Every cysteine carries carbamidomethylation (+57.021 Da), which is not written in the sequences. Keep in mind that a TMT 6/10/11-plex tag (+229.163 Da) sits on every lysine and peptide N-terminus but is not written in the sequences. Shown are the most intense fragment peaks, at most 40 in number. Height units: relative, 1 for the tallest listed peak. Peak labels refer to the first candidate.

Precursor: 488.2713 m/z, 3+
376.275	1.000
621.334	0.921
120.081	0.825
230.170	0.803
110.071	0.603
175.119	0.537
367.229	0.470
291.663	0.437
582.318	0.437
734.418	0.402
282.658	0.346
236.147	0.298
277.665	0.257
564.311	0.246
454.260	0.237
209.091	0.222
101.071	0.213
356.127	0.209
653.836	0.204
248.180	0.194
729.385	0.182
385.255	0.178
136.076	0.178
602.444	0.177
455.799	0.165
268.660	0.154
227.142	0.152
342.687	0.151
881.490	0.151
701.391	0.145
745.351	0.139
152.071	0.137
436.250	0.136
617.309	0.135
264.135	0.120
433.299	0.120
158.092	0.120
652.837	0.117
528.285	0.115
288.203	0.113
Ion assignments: y1 +R at 175.119; y2 +I at 288.203; y4 +YP[+15.9949] at 564.311; y4++ at 282.658; y5 +G at 621.334; y6 +I at 734.418; y7 +F at 881.490; b1 +H at 367.229; b2 +S at 454.260; b3 +Q at 582.318; b3++ at 291.663; b4 +F at 729.385; y1-NH3 at 158.092; b2-H2O at 436.250; a4 at 701.391; imm(Q) at 101.071; imm(H) at 110.071; imm(F) at 120.081; imm(Y) at 136.076; whole tag at 230.170
Candidate peptides: {"HSQFIGYP[+15.9949]IR": "speculative, 35%"}
Measured neutral mass: 1461.792 Da

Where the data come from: Species sampled: Gallus gallus. Sample details: strain: specific-pathogen-free chicken; material: bursa of Fabricius; fraction: 5. Peptides were produced with trypsin as the protease. The instrument in this experiment was Q Exactive Plus; ions were fragmented by HCD.